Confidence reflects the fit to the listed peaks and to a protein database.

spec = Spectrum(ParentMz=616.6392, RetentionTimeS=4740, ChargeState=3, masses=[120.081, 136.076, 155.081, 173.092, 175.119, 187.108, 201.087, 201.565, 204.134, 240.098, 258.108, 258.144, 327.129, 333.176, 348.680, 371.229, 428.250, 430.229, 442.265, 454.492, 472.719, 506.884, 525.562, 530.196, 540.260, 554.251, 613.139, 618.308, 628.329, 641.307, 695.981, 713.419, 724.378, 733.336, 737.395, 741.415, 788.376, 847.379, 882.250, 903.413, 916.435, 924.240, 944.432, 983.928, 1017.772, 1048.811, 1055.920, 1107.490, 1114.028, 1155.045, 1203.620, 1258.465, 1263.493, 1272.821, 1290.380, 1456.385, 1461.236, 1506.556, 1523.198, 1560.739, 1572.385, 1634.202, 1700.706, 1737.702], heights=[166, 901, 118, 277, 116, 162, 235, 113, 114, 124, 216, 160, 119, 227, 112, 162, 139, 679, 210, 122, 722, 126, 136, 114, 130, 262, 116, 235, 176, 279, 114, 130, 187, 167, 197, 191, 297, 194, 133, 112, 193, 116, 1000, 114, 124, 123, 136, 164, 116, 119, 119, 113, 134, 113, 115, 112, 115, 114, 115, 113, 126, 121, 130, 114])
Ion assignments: 136.076 is immonium Y | 173.092 is a2 | 187.108 is y2-17 | 201.087 is b2 | 204.134 is y2 | 240.098 is b3-18 | 258.108 is b3 | 258.144 is internal-GIS | 327.129 is internal-PND | 333.176 is y3 | 371.229 is internal-ISAV | 430.229 is y4 | 472.719 is y9^2 | 554.251 is y10^2 | 618.308 is y6 | 628.329 is b7 | 713.419 is a8 | 733.336 is y7 | 741.415 is b8 | 847.379 is y8 | 944.432 is y9 | 1107.490 is y10
Sequence: AEGISAVLYPNDSTPEGK
Conf.: 0.99
Other candidates: none in contention
PTMs: none | Molecular formula: C80H126N20O30 | Calculated monoisotopic mass: 1846.8949 Da | Bonds covered: 11 of 17 | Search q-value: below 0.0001 | Source protein: Alpha-1,4 glucan phosphorylase (PHOA, Q2VA40) | Organism: Chlamydomonas reinhardtii | Neutral mass: 1846.896 Da

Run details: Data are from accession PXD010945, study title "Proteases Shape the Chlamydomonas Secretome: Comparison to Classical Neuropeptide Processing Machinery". organism=Chlamydomonas reinhardtii. Recorded for this sample: material: soluble secretome of mating gametes; extract: SDS-PAGE gel slice, tryptic digest. Enzyme used for proteolysis: trypsin. The instrument in this experiment was Orbitrap Fusion.